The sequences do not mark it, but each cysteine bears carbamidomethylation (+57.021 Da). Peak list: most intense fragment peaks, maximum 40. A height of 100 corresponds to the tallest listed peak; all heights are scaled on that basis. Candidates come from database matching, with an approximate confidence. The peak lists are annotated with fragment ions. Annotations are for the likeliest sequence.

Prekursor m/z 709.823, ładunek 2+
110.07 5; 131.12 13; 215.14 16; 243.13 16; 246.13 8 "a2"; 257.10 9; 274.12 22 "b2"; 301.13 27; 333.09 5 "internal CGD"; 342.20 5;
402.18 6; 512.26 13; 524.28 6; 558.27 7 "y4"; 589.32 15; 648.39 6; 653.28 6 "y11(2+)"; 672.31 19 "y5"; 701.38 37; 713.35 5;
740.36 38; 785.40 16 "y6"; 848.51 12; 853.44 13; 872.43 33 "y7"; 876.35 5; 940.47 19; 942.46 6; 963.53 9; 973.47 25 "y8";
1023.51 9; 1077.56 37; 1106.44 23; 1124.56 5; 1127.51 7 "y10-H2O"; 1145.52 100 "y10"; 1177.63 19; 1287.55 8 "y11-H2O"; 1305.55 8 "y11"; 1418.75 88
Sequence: LCGDTSLNNMQR[+10.0083] (firm, 99%)
Modified residues: a heavy SILAC label on R12; Elemental formula: C48[13C]6H93N15[15N]4O21S2; Theoretical neutral mass: 1417.6318 Da; Explained intensity: 36%; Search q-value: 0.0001; Taxon: Homo sapiens; Neutral mass: 1417.631 Da

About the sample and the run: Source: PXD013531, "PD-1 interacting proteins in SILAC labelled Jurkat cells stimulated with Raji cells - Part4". Sample from Homo sapiens. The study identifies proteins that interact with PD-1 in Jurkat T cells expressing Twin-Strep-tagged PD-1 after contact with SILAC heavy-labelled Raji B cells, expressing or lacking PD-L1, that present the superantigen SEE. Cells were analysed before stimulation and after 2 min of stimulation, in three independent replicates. Experimental condition: strain: Jurkat T cells with heavy-labelled Raji B cells; material: PD-1-OST affinity-purified complexes from cell lysate; extract: Strep-Tactin affinity purification. Proteins were proteolysed with trypsin. Instrument for these spectra: Orbitrap Fusion Lumos. The peak lists were processed by MaxQuant, which moves fragments of known charge to their 1+ m/z.